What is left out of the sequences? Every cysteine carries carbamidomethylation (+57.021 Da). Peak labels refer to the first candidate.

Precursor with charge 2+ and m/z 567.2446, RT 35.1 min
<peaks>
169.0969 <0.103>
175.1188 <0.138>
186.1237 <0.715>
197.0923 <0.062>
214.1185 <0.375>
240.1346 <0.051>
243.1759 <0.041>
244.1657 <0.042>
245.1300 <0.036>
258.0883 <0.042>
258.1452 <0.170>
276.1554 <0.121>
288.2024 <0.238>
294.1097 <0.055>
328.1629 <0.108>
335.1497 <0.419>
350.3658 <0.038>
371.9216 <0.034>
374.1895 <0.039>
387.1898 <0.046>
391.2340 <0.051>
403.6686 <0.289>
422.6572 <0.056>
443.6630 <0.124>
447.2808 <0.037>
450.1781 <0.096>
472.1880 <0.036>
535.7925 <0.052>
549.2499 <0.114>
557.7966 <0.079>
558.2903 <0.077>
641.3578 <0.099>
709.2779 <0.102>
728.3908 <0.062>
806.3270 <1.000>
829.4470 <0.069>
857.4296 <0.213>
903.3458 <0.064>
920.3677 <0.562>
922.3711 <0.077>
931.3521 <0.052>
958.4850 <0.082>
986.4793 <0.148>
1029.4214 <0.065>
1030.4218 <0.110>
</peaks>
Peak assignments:
- y1 +R, 175.1188
- y2 +C, 335.1497
- y3 +D, 450.1781
- y4 +V, 549.2499
- y5 +C, 709.2779
- y6 +P, 806.3270
- y6++, 403.6686
- y7 +N, 920.3677
- b2 +NV, 214.1185
- b3 +N, 328.1629
- y7-NH3, 903.3458
- b2-NH3, 197.0923
- a2, 186.1237
- int PCVD, 472.1880
Best match: NVNPCVDCR
Estimated confidence: 99%
Calculated mass: 1132.4754 Da; Precursor mass error: -0.6 ppm; Share of listed intensity explained: 62%; Bonds covered: 7 of 8; Protein: Thil AANH domain-containing protein (aq_898, O67046); Protein positions: 96-104; Organism: Aquifex aeolicus; Residues whose order the peaks leave open: N1-V2

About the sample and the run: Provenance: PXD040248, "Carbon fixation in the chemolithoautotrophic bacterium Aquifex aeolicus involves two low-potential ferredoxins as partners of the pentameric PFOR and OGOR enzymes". Taxon: Aquifex aeolicus. Sample conditions: strain: VF5; material: cells; medium: SME mineral medium with thiosulfate under H2/CO2; time: late exponential phase; extract: total protein extract (5% SDS), S-Trap digestion. Digest: trypsin. Fragmentation was carried out by HCD, with Q Exactive as the instrument.